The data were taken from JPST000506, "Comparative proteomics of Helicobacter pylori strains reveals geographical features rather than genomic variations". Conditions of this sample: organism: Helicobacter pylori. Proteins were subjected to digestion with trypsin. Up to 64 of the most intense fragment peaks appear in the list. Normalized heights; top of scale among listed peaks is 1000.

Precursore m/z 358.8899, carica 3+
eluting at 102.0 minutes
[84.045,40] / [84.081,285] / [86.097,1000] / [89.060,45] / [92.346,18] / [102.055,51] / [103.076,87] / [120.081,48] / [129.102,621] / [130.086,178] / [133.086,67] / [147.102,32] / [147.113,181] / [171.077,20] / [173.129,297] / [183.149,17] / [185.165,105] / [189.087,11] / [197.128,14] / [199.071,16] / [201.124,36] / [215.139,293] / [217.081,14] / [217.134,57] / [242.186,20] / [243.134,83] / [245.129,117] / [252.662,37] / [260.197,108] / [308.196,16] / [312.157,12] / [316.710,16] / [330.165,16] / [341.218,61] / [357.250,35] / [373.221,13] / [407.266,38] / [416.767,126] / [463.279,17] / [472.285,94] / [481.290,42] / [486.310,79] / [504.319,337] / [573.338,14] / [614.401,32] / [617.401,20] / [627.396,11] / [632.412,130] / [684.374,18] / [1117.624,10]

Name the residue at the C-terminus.
K = lysine.

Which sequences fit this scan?
LESIKPFLK
Match probability: 99%

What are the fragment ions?
imm(E-H2O) 84.045; imm(K-NH3) 84.081; imm(L/I) 86.097; imm(E) 102.055; imm(F) 120.081; y1-H2O 129.102; y1-NH3 130.086; y1 147.113; internal SI-CO 173.129; internal ES-CO 189.087; internal ES-H2O 199.071; internal SI 201.124; a2 215.139; internal ES 217.081; internal PF-CO 217.134; y2-H2O 242.186; b2 243.134; internal PF 245.129; y4++ 252.662; y2 260.197; y5-NH3++ 308.196; b3-H2O 312.157; y5++ 316.710; b3 330.165; internal KPF 373.221; y3 407.266; y7++ 416.767; y8-H2O++ 472.285; y8++ 481.290; y4-H2O 486.310; y4 504.319; y5 632.412

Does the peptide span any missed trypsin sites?
No.